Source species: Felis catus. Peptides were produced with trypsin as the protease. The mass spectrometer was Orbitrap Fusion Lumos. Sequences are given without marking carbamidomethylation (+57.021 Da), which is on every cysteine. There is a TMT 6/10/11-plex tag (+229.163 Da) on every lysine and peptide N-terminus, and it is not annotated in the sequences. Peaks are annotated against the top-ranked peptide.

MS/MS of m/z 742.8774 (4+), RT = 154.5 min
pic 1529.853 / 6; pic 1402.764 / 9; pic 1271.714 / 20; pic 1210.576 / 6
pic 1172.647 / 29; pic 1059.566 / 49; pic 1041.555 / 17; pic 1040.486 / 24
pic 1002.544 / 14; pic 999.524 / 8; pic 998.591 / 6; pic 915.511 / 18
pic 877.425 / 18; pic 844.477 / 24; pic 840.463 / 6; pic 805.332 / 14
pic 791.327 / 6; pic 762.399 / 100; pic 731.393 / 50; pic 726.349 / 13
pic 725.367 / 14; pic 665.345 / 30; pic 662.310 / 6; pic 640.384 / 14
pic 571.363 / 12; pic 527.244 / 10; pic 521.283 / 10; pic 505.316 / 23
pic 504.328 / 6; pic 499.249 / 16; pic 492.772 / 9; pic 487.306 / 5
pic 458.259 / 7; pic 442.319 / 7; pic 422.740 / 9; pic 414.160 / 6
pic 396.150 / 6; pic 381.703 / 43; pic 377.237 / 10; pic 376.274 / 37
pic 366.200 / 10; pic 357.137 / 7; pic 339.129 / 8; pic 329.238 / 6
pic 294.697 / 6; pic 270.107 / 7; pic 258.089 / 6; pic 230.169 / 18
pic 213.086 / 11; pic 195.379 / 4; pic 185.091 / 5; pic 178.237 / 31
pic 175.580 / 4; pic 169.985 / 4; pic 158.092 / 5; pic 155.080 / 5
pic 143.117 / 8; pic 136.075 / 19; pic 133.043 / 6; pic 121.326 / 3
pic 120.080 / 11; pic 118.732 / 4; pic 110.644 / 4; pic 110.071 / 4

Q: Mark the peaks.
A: 376.274 is y1, 505.316 is y2, 665.345 is y3, 762.399 is y4, 381.703 is y4++, 877.425 is y5, 1040.486 is y6, 329.238 is b1, 442.319 is b2, 571.363 is b3, 731.393 is b4, 844.477 is b5, 915.511 is b6, 1002.544 is b7, 1059.566 is b8, 1172.647 is b9, 1271.714 is b10, 1402.764 is b11, 487.306 is y2-H2O, 1041.555 is b8-H2O, 185.091 is internal PD-CO, 213.086 is internal PD, 258.089 is internal PC, 270.107 is internal PDG, 357.137 is internal PDGS, 414.160 is internal PDGSG, 527.244 is internal PDGSGI, 133.043 is imm C(cam), 136.075 is imm Y, 230.169 is whole tag

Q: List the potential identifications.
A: {"VLECLASGIVMPDGSGIYDPCEK": "99%"}

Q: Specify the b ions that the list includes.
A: b1, b2, b3, b4, b5, b6, b7, b8, b9, b10 and b11.

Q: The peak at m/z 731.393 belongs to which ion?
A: Ion: b4. m/z: 731.393. Corresponds to the first 4 residues (VLEC), charge 1+.

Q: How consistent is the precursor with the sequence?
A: The theoretical value, m/z 742.8772, yields a relative error of +0.3 ppm.